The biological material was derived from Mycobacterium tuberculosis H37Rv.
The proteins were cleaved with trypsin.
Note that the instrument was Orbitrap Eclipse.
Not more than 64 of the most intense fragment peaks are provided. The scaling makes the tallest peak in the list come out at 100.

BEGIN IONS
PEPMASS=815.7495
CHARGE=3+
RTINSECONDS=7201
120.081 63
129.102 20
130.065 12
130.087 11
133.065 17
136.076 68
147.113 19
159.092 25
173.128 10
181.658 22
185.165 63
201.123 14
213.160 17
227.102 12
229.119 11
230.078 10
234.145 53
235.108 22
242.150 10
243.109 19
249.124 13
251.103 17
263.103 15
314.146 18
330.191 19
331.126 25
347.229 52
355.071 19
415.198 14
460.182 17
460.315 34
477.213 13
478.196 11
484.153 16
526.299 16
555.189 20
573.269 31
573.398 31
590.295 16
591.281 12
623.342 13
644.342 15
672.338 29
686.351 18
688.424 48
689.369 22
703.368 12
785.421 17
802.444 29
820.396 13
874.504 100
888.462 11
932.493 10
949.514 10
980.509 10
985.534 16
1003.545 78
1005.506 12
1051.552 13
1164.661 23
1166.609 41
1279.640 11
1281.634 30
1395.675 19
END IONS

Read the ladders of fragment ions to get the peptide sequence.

Precursor m/z = 815.7495, charge = 3+, neutral mass = 2444.227 Da.

y ladder from the C-terminus, baseline water + proton = 19.018:
y1 147.113: +128.095 = K
y2 234.145: +87.032 = S
y3 347.229: +113.084 = L/I
y4 460.315: +113.086 = L/I
y5 573.398: +113.083 = L/I
y6 688.424: +115.026 = D
y7 874.504: +186.080 = W
y8 1003.545: +129.041 = E
y9 1166.609: +163.064 = Y
y10 1281.634: +115.025 = D
y11 1395.675: +114.041 = N
Subtract the last y ion from the whole peptide (MH+): 1049.56 = a gap that this step does not resolve

For the b series, read from the N-terminus and start from a proton (1.007):
b2 213.160: +212.153 = a mass that would fit L/I + V
b(n) 526.299: +313.139 = a gap that this step does not resolve
b(n) 689.369: +163.070 = Y
b(n) 802.444: +113.075 = L/I
b(n) 949.514: +147.070 = F
b(n) 1279.640: +330.126 = a gap that this step does not resolve

The complement of y 1395.675 lies 101.05 from b 949.514: T

That gives [gap 212.153][gap 313.139]YLFTNDYEWDLLLSK; these steps do not settle the rest. I and L are not distinguished.

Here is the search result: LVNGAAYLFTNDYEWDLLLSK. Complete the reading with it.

212.153: LV, 212.152 by calculation
313.139: NGAA, 313.139 by calculation
Total: 2444.226 Da calculated, 2444.227 Da from the precursor.

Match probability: 0.99
Peak labels:
m/z 147.113: y1
m/z 234.145: y2
m/z 347.229: y3
m/z 460.315: y4
m/z 573.398: y5
m/z 688.424: y6
m/z 874.504: y7
m/z 1003.545: y8
m/z 1166.609: y9
m/z 1281.634: y10
m/z 1395.675: y11
m/z 213.160: b2
m/z 526.299: b6
m/z 689.369: b7
m/z 802.444: b8
m/z 949.514: b9
m/z 1279.640: b12
m/z 129.102: y1-H2O
m/z 130.087: y1-NH3
m/z 985.534: y8-H2O
m/z 672.338: b7-NH3
m/z 785.421: b8-NH3
m/z 932.493: b9-NH3
m/z 185.165: a2
m/z 173.128: internal-LS-CO
m/z 201.123: internal-LS
m/z 229.119: internal-DL
m/z 230.078: internal-ND
m/z 235.108: internal-AY
m/z 243.109: internal-NGA
m/z 249.124: internal-FT
m/z 314.146: internal-NGAA
m/z 331.126: internal-TND
m/z 415.198: internal-WDL
m/z 478.196: internal-FTND
m/z 120.081: imm(F)
m/z 136.076: imm(Y)
m/z 159.092: imm(W)